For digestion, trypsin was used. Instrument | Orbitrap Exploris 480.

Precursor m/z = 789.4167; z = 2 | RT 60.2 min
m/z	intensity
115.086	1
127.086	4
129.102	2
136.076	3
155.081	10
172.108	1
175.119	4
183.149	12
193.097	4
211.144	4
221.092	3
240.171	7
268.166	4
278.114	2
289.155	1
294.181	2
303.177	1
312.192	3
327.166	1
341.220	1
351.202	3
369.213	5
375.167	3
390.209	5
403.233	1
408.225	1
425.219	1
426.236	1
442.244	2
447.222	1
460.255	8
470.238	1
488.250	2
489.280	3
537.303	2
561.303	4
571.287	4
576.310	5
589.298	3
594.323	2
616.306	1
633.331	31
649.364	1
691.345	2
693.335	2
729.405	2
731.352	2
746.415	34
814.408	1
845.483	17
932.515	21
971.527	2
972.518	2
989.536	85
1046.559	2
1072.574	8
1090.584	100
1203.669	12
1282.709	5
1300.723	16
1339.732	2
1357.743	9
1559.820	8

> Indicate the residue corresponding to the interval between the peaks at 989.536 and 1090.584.
Peak-to-peak difference 101.048; matches threonine (T), residue mass 101.048.

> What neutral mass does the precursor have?
1576.819 Da [(m/z − 1.00728) × 2].

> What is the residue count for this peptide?
16 amino acid residues.

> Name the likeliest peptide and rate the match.
GYGPITGSVLGSVSQR
Assignment confidence: 99%

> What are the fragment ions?
* 175.119 = y1
* 303.177 = y2
* 390.209 = y3
* 489.280 = y4
* 576.310 = y5
* 633.331 = y6
* 746.415 = y7
* 845.483 = y8
* 932.515 = y9
* 989.536 = y10
* 1090.584 = y11
* 1203.669 = y12
* 1300.723 = y13
* 1357.743 = y14
* 221.092 = b2
* 278.114 = b3
* 375.167 = b4
* 488.250 = b5
* 589.298 = b6
* 616.306 = y6-NH3
* 971.527 = y10-H2O
* 972.518 = y10-NH3
* 1072.574 = y11-H2O
* 1282.709 = y13-H2O
* 1339.732 = y14-H2O
* 470.238 = b5-H2O
* 571.287 = b6-H2O
* 814.408 = b9-H2O
* 193.097 = a2
* 460.255 = a5
* 561.303 = a6
* 127.086 = int. GP-CO
* 155.081 = int. GP
* 183.149 = int. PI-CO
* 211.144 = int. PI
* 268.166 = int. GPI
* 294.181 = int. PIT-H2O
* 312.192 = int. PIT
* 369.213 = int. GPIT
* 136.076 = Y immonium

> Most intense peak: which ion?
m/z 1090.584, ion y11, the last 11 residues (TGSVLGSVSQR), charge 1+.

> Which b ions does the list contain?
b2, b3, b4, b5 and b6.

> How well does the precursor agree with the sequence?
Calc. m/z 789.4177, error -1.3 ppm.